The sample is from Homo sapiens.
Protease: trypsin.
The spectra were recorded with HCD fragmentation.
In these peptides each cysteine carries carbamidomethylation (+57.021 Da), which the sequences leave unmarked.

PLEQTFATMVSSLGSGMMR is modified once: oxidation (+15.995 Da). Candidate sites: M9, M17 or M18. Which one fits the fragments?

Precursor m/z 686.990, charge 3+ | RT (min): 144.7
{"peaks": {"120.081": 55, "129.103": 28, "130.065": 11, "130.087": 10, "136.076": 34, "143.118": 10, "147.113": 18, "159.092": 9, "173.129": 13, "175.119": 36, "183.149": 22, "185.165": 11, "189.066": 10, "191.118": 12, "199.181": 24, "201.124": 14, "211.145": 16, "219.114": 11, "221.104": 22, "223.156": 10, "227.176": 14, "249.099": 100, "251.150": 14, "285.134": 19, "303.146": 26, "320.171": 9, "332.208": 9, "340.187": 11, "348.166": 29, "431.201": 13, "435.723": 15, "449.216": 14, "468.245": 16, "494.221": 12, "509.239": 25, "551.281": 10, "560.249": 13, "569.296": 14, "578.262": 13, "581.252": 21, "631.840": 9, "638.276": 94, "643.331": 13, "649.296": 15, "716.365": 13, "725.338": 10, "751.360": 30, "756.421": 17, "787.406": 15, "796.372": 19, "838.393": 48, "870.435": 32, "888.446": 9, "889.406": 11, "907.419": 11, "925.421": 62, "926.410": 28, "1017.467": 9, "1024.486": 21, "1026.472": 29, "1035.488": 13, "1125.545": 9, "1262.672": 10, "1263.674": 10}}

The site is M9, and the peptide is written PLEQTFATM(+15.99)VSSLGSGMMR. Evidence: y6+ at 638.276, y8+ at 838.393 and y9+ at 925.421. Fits M9. Does not fit M17. Ion(s) y6+ at 638.276, y8+ at 838.393 and y9+ at 925.421: match for M9, no match for M18.

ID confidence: 0.99
What each peak is:
175.119  y1+ +R
494.221  y4+ +GMM
581.252  y5+ +S
638.276  y6+ +G
751.360  y7+ +L
838.393  y8+ +S
925.421  y9+ +S
1024.486  y10+ +V
796.372  y15++
211.145  b2+ +PL
340.187  b3+ +E
468.245  b4+ +Q
569.296  b5+ +T
716.365  b6+ +F
787.406  b7+ +A
888.446  b8+ +T
1035.488  b9+ +M(+15.99)
907.419  y9-H2O+
551.281  b5-H2O+
870.435  b8-H2O+
1017.467  b9-H2O+
183.149  a2+
173.129  int(SL-CO)
191.118  int(FA-CO)
201.124  int(SL)
219.114  int(FA)
120.081  Imm-F